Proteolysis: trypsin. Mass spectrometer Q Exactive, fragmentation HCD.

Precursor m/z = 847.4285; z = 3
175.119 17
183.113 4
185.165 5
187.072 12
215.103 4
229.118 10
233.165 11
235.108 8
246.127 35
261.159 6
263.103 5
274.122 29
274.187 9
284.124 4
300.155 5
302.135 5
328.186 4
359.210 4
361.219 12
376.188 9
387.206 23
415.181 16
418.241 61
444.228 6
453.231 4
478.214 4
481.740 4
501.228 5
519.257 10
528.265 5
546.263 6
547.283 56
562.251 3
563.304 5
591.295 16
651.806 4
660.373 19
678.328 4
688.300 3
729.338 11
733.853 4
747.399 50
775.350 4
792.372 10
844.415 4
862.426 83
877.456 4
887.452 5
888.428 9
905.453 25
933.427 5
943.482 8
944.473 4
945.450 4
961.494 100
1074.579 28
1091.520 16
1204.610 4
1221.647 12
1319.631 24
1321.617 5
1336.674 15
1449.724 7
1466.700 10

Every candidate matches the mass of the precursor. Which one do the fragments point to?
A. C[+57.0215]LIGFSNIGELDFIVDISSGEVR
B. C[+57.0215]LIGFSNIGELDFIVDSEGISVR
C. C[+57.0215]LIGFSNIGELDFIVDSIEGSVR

Final answer: C, C[+57.0215]LIGFSNIGELDFIVDSIEGSVR. Compare the matched b and y ions: 20 for A, 21 for B and 23 for C.

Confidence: very high, 99%
Fragment matches: y9 at 961.49 | y8 at 862.43 | y4 at 418.24 | y5 at 547.28 | y7 at 747.40 | a2 at 246.13 | b2 at 274.12 | y10 at 1074.58 | b8 at 905.45 | b12 at 1319.63 | b3 at 387.21 | y6 at 660.37 | y1 at 175.12 | b10 at 1091.52 | int. GELD at 415.18 | b5 at 591.30 | y12 at 1336.67 | y3 at 361.22 | int. GE at 187.07 | y11 at 1221.65 | int. FI-28 at 233.17 | b13 at 1466.70 | b7 at 792.37 | int. LD at 229.12 | int. LDF at 376.19 | y2 at 274.19 | b8-17 at 888.43 | int. FS at 235.11 | y9-18 at 943.48 | int. FI at 261.16 | b4 at 444.23 | int. DF at 263.10 | int. VDS at 302.14 | a5 at 563.30 | int. IGE at 300.16 | b8-18 at 887.45 | int. VDS-18 at 284.12 | b9-18 at 944.47 | b6 at 678.33 | y8-18 at 844.42 | int. VD at 215.10 | a8 at 877.46 | b7-17 at 775.35 | a3 at 359.21 | int. IVD at 328.19 | b11 at 1204.61 | b9-17 at 945.45